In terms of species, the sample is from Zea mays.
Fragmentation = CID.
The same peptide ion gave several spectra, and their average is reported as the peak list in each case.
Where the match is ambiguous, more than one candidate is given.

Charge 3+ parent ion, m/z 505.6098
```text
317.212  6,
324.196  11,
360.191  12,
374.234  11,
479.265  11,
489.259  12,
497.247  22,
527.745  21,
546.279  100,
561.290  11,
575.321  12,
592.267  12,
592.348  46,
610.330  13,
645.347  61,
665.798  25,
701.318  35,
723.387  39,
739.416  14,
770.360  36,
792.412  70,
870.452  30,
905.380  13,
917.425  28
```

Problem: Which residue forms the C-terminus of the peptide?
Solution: Lysine (K).

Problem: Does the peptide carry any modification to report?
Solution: No, nothing to report.

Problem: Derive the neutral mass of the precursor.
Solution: By the relation M = (m/z − 1.00728) × 3, M is 1513.808 Da.

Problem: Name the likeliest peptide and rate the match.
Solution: KHVNLMFVGDGIGK, 99%

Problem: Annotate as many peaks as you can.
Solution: 317.212 = y3+; 374.234 = y4+; 479.265 = b4+; 489.259 = y5+; 546.279 = y6+; 575.321 = b5-NH3+; 592.348 = b5+; 645.347 = y7+; 723.387 = b6+; 792.412 = y8+; 870.452 = b7+

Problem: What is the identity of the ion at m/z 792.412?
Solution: At m/z 792.412: y8+, corresponding to the last 8 residues (FVGDGIGK), charge 1+.